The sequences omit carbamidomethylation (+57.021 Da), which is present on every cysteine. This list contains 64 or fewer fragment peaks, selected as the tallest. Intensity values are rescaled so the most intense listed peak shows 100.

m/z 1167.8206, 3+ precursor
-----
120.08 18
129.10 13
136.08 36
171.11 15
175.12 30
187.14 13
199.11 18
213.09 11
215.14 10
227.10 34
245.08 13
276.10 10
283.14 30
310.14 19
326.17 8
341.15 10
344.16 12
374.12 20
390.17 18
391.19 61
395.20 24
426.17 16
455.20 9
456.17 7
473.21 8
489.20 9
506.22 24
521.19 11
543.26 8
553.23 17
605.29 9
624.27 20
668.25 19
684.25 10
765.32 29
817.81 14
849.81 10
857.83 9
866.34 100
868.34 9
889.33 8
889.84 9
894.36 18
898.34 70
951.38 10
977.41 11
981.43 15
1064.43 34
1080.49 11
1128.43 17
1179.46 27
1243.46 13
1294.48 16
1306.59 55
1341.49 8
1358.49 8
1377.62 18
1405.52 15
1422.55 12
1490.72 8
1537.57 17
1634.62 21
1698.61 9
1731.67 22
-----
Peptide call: YFDEEFTAQM[Oxidation]ITITPPDQDDSM[Oxidation]ECVDSER
Certainty: 0.90
Other candidates: none close
Mods: oxidation on M10 and oxidation on M22; Matched intensity: 66%; Backbone bonds with an ion: 14 of 28; Taxon: Homo sapiens; Neutral mass: 3500.440 Da; Residues whose order the peaks leave open: Y1-F2, F6-T14, P16-Q18, S21-M22, S27-E28
Fragment assignments: imm. F 120.08, imm. Y 136.08, y1 175.12, a2 283.14, int PPD 310.14, int PDQ 341.15, int DEE 374.12, y3 391.19, b3 426.17, int PDQD 456.17, y4-NH3 489.20, y4 506.22, int FDEE 521.19, int PPDQD 553.23, y5 605.29, int PPDQDD 668.25, b5 684.25, y6 765.32, y14-CH4SO++ 817.81, y14++ 849.81, y15-CH4SO++ 866.34, y15-H2O++ 889.33, y7 894.36, y15++ 898.34, y8-CH4SO 977.41, y27+++ 1064.43, y9 1128.43, y10-CH4SO 1179.46, y10 1243.46, y11-CH4SO 1294.48, y11 1358.49, y12-CH4SO 1422.55, y13-CH4SO 1537.57, y14-CH4SO 1634.62, y14 1698.61, y15-CH4SO 1731.67

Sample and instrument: The biological source of the sample is Homo sapiens. Conditions of this sample: strain: HEK293T; material: cells; genotype: HA-AKT1 overexpression; time: 48 h post transfection; extract: HA immunoprecipitation, AKT1 gel band. Protease used: trypsin. Mass spectrometer: Orbitrap Fusion Lumos. Fragmentation method: HCD.